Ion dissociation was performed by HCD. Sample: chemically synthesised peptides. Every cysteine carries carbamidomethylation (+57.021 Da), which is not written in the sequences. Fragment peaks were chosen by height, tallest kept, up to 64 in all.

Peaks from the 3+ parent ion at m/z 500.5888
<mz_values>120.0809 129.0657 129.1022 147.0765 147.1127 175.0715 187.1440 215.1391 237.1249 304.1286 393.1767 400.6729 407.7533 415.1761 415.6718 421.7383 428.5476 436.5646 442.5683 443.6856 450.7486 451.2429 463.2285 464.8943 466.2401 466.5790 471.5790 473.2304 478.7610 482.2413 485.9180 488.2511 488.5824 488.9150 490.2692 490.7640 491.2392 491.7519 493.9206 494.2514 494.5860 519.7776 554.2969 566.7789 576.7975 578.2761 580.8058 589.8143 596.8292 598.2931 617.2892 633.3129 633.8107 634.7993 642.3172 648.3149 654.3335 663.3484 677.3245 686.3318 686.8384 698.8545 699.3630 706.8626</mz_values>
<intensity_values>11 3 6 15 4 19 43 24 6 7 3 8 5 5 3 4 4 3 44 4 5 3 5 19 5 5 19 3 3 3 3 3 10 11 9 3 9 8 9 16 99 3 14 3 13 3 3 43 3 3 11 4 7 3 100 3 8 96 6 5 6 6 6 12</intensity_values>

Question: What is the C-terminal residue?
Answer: Lysine (K).

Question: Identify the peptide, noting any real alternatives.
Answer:
1. SSFAQHMRIHTGK	0.99

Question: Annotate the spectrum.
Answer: y1 at 147.11; y7++ at 421.74; y8++ at 490.27; y9++ at 554.30; y10++ at 589.81; y11++ at 663.35; y11+++ at 442.57; y12++ at 706.86; y12+++ at 471.58; b2 at 175.07; b4 at 393.18; b10++ at 598.29; b12++ at 677.32; y1-H2O at 129.10; y10-H2O++ at 580.81; b3-H2O at 304.13; a2 at 147.08; p-H2O+++ at 494.59; imm. F at 120.08